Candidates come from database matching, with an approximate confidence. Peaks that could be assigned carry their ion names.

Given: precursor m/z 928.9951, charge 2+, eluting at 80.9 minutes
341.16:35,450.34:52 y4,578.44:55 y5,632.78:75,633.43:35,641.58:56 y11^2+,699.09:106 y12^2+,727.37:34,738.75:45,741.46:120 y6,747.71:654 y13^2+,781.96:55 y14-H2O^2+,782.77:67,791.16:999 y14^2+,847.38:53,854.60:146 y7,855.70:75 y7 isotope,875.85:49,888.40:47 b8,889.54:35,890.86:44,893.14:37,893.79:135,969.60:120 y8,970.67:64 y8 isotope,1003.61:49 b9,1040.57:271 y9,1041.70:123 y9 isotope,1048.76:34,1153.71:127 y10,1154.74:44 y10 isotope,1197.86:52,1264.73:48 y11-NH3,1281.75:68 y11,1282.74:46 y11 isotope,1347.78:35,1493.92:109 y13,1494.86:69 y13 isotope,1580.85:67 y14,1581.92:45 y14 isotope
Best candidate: YISPDQLADLYKGFVK - 99%
Calculated mass: 1855.9720 Da; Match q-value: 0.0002; Residues the ladder does not order: Y1-I2, G13-K16

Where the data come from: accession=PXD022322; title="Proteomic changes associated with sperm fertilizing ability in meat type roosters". The biological material was derived from Gallus gallus. Conditions of this sample: material: spermatozoa. Enzymatic digestion was performed using trypsin. MS used: LTQ Orbitrap Velos. Low-resolution MS/MS; allow 0.5 m/z on fragment masses.